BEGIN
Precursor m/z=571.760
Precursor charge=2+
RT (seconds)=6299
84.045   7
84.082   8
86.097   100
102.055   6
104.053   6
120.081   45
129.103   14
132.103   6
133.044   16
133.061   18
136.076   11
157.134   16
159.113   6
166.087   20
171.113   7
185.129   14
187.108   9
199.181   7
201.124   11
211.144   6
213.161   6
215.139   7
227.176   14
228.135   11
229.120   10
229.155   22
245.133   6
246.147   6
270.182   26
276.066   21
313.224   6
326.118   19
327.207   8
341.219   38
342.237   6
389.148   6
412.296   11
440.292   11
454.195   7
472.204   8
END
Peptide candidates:
1. VSSESVIDC(+57.02)F	50%
Measured neutral mass: 1141.505 Da
Assigned peaks: immonium L/I at 86.097, immonium F at 120.081, y1 at 166.087, y2 at 326.118, immonium C(cam) at 133.044, b2 at 187.108, b5-18 at 472.204, immonium E-18 at 84.045, immonium E at 102.055, a3 at 246.147, int. IDC(+57.02) at 389.148, a2 at 159.113

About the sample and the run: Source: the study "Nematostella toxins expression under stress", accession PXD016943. Organism(s): Nematostella vectensis. Sample details: material: whole polyps (3 females pooled); strain: North Carolina population; treatment: control (20 °C, normal conditions). Cleavage enzyme: trypsin. Instrument: Q Exactive (fragmentation by HCD).